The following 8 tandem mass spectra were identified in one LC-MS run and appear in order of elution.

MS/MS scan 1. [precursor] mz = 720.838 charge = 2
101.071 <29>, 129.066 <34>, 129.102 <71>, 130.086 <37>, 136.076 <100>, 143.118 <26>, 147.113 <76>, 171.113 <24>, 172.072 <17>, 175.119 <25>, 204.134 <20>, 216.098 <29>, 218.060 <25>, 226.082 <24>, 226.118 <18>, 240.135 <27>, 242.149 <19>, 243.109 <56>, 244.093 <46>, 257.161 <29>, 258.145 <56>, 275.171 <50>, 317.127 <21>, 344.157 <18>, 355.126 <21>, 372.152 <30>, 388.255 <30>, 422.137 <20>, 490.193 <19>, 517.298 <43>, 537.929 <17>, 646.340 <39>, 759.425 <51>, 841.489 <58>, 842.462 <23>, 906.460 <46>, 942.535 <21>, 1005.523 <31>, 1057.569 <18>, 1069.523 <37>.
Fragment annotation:
  147.113 y1 +K
  275.171 y2 +Q
  388.255 y3 +I
  517.298 y4 +E
  646.340 y5 +E
  759.425 y6 +L
  906.460 y7 +M(ox)
  1069.523 y8 +Y
  129.066 b2 +AG
  243.109 b3 +N
  372.152 b4 +E
  129.102 y1-H2O
  130.086 y1-NH3
  257.161 y2-H2O
  258.145 y2-NH3
  842.462 y7-CH4SO
  1005.523 y8-CH4SO
  226.082 b3-NH3
  355.126 b4-NH3
  101.071 a2
  344.157 a4
  172.072 internal GN
  216.098 internal NE-CO
  242.149 internal IQ
  244.093 internal NE
  136.076 imm(Y)
Candidate: AGNEYM(ox)LEEIQK (confidence 99%)
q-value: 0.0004
Observed mass: 1439.661 Da

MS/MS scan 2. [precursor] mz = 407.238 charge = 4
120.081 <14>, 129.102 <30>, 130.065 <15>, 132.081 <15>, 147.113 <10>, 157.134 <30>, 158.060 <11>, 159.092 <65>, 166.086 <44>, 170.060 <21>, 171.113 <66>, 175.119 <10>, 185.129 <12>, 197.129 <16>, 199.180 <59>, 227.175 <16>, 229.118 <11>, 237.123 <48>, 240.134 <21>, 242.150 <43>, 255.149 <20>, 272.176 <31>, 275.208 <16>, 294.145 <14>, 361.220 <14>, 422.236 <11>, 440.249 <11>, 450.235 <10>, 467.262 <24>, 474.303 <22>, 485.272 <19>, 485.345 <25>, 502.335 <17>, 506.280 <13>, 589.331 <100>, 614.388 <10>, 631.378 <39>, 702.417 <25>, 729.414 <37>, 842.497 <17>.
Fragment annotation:
  147.113 y1 +K
  275.208 y2 +K
  485.345 y4 +PI
  614.388 y5 +E
  729.414 y6 +D
  842.497 y7 +L
  485.272 b4
  129.102 y1-H2O
  506.280 y8-NH3++
  240.134 b2-H2O
  467.262 b4-H2O
  159.092 imm(W)
Candidate: EKNLIWLDEPIKK (confidence 99%)
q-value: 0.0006
Observed mass: 1624.923 Da

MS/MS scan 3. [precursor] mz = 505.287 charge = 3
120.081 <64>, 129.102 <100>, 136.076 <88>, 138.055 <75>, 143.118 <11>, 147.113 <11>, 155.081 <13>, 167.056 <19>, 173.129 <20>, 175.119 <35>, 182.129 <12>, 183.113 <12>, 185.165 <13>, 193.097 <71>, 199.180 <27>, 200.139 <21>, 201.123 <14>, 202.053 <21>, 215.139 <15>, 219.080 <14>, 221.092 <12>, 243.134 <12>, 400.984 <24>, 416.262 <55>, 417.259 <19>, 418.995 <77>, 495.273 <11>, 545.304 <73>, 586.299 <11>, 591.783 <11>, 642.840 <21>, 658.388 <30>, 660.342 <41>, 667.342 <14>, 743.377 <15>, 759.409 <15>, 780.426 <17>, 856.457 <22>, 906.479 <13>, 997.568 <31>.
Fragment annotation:
  175.119 y1 +R
  416.262 y4 +GAI
  545.304 y5 +E
  658.388 y6 +I
  997.568 y9 +PEI
  219.080 b2 +AM(ox)
  743.377 b7
  856.457 b8 +I
  155.081 b2-CH4SO
Candidate: AM(ox)GIKPEIIEGAIR (confidence 99%)
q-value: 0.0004
Observed mass: 1512.839 Da

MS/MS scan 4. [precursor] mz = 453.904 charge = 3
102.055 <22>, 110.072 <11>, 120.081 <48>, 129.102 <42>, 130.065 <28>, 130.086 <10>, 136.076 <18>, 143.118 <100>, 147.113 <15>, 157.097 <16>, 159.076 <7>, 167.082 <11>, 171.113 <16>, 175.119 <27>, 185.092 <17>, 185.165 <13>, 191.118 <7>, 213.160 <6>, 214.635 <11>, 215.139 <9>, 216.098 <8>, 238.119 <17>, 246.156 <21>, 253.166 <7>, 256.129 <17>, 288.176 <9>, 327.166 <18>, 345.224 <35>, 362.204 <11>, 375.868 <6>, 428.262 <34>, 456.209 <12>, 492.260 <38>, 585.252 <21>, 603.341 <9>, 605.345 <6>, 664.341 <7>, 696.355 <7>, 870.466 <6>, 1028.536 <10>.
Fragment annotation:
  175.119 y1 +R
  246.156 y2 +A
  345.224 y3 +V
  492.260 y4 +M(ox)
  605.345 y5 +I
  171.113 b2 +GI
  428.262 y4-CH4SO
  238.119 y4-NH3++
  870.466 y8-CH4SO
  1028.536 y10-CH4SO
  143.118 a2
  256.129 internal PSA
  327.166 internal PSAA
  456.209 internal PSAAE
  585.252 internal PSAAEE
  102.055 imm(E)
Candidate: GIPSAAEEIM(ox)VAR (confidence 99%)
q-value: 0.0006
Observed mass: 1358.690 Da

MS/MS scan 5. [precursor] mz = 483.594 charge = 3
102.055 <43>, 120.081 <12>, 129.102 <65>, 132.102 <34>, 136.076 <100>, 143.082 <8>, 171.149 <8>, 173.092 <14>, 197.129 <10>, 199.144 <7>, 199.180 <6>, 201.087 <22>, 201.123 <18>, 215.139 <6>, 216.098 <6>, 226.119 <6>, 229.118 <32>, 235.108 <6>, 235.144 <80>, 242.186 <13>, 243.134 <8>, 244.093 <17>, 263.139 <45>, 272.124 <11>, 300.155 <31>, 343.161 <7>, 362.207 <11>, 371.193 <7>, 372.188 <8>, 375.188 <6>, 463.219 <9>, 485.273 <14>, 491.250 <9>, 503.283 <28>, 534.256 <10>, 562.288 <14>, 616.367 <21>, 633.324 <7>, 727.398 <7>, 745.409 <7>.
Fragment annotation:
  132.102 y1 +I
  375.188 y3 +NE
  503.283 y4 +K
  616.367 y5 +I
  745.409 y6 +E
  263.139 b2 +YV
  362.207 b3 +V
  491.250 b4 +E
  562.288 b5 +A
  633.324 b6 +A
  243.134 y2-H2O
  485.273 y4-H2O
  727.398 y6-H2O
  235.144 a2
  143.082 internal AA
  171.149 internal VV-CO
  173.092 internal EA-CO
  199.144 internal VV
  201.087 internal EA
  201.123 internal VE-CO
  216.098 internal NE-CO
  229.118 internal VE
  242.186 internal IK
  244.093 internal NE
  272.124 internal EAA
  300.155 internal VEA
  343.161 internal EAAA
  371.193 internal VEAA
  372.188 internal KNE
  102.055 imm(E)
  136.076 imm(Y)
Candidate: YVVEAAAEIKNEI (confidence 99%)
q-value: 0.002
Observed mass: 1447.760 Da

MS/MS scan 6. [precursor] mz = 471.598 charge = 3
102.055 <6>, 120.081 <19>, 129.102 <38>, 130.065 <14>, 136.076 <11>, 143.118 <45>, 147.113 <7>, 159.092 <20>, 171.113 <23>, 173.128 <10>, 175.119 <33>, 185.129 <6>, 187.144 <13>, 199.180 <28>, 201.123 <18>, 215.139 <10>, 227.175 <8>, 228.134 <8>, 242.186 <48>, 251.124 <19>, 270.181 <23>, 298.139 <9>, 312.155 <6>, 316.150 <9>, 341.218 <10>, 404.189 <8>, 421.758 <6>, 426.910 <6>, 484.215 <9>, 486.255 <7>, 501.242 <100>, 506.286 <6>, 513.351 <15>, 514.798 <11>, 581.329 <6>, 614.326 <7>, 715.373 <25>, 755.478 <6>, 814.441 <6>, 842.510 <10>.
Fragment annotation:
  175.119 y1 +R
  404.189 y3 +ND
  501.242 y4 +P
  251.124 y4++
  614.326 y5 +I
  715.373 y6 +T
  814.441 y7 +V
  171.113 b2 +AV
  270.181 b3 +V
  486.255 b5 +DT
  484.215 y4-NH3
  581.329 b6-H2O
  143.118 a2
  242.186 a3
  173.128 internal VT-CO
  187.144 internal TL-CO
  201.123 internal VT
  215.139 internal TL
  298.139 internal VDT-H2O
  316.150 internal VDT
Candidate: AVVDTLVTIPNDR (confidence 99%)
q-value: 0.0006
Observed mass: 1411.772 Da

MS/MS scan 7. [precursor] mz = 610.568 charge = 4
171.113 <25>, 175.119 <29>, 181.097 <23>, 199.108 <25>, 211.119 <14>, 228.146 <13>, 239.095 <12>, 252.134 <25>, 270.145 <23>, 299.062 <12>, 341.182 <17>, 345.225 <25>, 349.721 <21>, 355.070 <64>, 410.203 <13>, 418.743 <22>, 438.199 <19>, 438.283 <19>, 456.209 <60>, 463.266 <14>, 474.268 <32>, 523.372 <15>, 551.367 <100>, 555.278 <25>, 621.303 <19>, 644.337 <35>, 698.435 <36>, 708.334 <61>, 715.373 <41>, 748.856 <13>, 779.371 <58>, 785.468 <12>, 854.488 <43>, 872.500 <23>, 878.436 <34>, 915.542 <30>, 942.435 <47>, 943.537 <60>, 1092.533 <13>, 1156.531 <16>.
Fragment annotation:
  175.119 y1 +R
  345.225 y3 +AV
  474.268 y4 +E
  621.303 y5 +M(ox)
  708.334 y6 +S
  779.371 y7 +A
  942.435 y8 +Y
  1156.531 y10 +DV
  748.856 y14++
  228.146 b2 +AR
  438.283 b4 +PL
  551.367 b5 +L
  698.435 b6 +F
  349.721 b6++
  785.468 b7 +S
  872.500 b8 +S
  943.537 b9 +A
  644.337 y6-CH4SO
  715.373 y7-CH4SO
  878.436 y8-CH4SO
  1092.533 y10-CH4SO
  211.119 b2-NH3
  854.488 b8-H2O
  463.266 b9-H2O++
  523.372 a5
  915.542 a9
  171.113 internal AV
  181.097 internal PT-H2O
  199.108 internal PT
  252.134 internal APT-H2O
  270.145 internal APT
  341.182 internal APTA
  456.209 internal PTAAD
  555.278 internal PTAADV
Candidate: ARPLLFSSAPTAADVYASM(ox)EAVR (confidence 99%)
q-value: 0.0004
Observed mass: 2438.243 Da

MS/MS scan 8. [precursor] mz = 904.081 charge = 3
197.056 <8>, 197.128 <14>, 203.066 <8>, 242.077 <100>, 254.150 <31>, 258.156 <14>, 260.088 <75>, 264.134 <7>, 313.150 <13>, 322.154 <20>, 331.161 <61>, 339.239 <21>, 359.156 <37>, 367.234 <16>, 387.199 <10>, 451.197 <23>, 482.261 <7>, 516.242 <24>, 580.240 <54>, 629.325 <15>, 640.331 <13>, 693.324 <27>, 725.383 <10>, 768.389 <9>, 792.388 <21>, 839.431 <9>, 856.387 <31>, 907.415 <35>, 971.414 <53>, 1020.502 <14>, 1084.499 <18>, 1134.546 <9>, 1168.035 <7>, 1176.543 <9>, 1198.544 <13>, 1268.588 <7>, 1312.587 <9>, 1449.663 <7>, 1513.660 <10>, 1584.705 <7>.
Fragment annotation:
  322.154 y2 +M(ox)R
  451.197 y3 +E
  580.240 y4 +E
  693.324 y5 +I
  856.387 y6 +Y
  971.414 y7 +D
  1084.499 y8 +L
  1198.544 y9 +N
  1312.587 y10 +N
  1513.660 y12 +SN
  1584.705 y13 +A
  1176.543 y22++
  203.066 b2 +DS
  260.088 b3 +G
  359.156 b4 +V
  725.383 b8
  258.156 y2-CH4SO
  387.199 y3-CH4SO
  516.242 y4-CH4SO
  629.325 y5-CH4SO
  792.388 y6-CH4SO
  907.415 y7-CH4SO
  1020.502 y8-CH4SO
  1134.546 y9-CH4SO
  1449.663 y12-CH4SO
  1168.035 y22-NH3++
  242.077 b3-H2O
  331.161 a4
  197.128 internal VP
  254.150 internal GVP
  367.234 internal PVGI
Candidate: DSGVPVGIGTDGAASNNNLDYIEEM(ox)R (confidence 99%)
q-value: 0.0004
Observed mass: 2709.221 Da

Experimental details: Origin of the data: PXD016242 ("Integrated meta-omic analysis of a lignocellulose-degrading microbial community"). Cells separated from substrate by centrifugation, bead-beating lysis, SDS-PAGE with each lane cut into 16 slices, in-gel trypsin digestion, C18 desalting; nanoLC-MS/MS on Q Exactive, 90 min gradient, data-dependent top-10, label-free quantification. Protein cleavage by trypsin. The instrument was Q Exactive, and the fragmentation method was HCD.